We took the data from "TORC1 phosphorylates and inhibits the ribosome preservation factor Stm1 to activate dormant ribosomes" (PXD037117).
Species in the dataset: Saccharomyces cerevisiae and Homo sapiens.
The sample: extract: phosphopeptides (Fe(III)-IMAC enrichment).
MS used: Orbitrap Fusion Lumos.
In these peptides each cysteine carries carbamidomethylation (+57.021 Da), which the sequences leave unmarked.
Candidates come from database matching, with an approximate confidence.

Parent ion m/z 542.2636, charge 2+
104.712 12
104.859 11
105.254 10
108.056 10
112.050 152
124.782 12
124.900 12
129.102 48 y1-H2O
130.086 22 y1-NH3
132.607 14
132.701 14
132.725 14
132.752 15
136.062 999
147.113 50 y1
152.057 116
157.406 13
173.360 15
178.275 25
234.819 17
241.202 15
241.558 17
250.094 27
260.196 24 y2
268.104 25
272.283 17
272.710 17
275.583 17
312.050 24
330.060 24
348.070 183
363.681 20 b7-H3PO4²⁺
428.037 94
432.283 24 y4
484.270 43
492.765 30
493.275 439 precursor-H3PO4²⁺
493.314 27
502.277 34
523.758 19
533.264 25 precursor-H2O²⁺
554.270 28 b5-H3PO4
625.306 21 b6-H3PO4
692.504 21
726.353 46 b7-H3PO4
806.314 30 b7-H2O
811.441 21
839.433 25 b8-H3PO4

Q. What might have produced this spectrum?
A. RNVS(+79.97)DATIK, 98%

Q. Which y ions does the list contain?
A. y1, y2 and y4.

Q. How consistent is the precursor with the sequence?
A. The error is +0.5 ppm relative to the theoretical m/z of 542.2633.

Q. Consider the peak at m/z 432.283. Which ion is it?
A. That's y4 at m/z 432.283, in other words the last 4 residues (ATIK), charge 1+.